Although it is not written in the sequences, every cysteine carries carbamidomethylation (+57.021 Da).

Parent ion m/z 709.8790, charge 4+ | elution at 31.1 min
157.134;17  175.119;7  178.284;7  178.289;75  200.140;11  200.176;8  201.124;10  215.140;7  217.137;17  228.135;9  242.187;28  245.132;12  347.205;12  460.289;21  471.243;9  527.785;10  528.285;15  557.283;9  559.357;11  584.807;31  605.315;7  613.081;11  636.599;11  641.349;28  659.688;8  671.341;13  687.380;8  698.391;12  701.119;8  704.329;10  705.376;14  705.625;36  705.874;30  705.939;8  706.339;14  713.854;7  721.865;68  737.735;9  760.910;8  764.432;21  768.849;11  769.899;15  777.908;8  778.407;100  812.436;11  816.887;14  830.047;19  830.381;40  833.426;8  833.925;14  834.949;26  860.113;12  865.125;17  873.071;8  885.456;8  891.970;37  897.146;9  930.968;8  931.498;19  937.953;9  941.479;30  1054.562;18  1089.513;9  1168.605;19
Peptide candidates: none found

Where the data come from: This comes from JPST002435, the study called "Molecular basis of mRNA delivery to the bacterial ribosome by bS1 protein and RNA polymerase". Biological source: Escherichia coli. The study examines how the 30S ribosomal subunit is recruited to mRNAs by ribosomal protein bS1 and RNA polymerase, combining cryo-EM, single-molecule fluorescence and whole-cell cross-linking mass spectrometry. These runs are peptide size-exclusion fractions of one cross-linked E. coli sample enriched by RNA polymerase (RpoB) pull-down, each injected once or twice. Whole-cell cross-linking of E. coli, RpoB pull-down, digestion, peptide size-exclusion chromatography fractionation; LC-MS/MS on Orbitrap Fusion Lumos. The digesting enzyme was trypsin. Fragment spectra were generated by HCD and measured on Orbitrap Fusion Lumos.